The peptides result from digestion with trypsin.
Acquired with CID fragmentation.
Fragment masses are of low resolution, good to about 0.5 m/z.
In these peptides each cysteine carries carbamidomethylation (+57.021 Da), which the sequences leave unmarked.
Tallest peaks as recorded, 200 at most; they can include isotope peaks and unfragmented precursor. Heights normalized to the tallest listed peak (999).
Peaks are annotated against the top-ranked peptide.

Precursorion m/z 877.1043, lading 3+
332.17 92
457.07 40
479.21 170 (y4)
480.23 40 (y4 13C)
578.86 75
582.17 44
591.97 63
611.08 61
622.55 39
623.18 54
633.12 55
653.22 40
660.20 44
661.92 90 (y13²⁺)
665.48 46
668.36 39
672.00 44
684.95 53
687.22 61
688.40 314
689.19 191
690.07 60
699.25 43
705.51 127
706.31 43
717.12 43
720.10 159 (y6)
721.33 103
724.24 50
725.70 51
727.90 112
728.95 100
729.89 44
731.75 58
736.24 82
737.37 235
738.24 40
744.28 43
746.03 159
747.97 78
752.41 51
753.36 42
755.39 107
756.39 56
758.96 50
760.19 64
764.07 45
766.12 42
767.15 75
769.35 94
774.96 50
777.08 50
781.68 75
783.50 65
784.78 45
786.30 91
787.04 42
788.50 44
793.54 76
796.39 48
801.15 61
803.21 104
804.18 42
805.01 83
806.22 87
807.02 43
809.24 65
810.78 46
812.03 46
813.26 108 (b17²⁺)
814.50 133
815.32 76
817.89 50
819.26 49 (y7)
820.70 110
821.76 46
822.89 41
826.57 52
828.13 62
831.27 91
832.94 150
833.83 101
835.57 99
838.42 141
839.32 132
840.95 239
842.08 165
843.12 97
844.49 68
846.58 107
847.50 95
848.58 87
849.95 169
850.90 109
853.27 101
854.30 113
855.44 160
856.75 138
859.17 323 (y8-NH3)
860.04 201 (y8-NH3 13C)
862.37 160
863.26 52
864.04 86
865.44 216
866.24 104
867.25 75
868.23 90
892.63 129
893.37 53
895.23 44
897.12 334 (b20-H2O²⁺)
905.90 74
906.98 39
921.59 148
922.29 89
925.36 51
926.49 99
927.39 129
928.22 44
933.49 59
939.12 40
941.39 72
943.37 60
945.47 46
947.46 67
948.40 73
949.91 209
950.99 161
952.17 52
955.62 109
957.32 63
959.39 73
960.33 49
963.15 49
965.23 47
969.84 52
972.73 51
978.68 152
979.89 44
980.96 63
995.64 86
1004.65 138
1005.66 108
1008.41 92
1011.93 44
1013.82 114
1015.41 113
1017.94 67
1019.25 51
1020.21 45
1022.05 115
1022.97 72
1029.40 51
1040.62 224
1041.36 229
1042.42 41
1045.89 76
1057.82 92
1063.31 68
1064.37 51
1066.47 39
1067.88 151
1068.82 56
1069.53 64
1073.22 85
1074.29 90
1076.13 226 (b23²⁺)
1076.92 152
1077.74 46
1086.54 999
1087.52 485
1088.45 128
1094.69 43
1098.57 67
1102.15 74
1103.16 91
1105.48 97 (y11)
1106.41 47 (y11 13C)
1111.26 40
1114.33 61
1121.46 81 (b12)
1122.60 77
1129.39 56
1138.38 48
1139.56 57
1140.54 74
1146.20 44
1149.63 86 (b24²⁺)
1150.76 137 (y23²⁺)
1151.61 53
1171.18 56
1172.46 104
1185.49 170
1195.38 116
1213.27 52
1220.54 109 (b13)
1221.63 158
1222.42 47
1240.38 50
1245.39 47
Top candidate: VAASGTDTTFGLVSCGTGAGVQIFANK
Posterior probability: 90%
Modifications: only the fixed ones; Chemical formula: C113H181N31O39S; Calculated monoisotopic mass: 2628.2854 Da; Matched intensity: 12%; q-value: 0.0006; Order not shown by the fragments: V1-S4, G5-L12, C15-G16, G18-G20, Q22-I23, A25-K27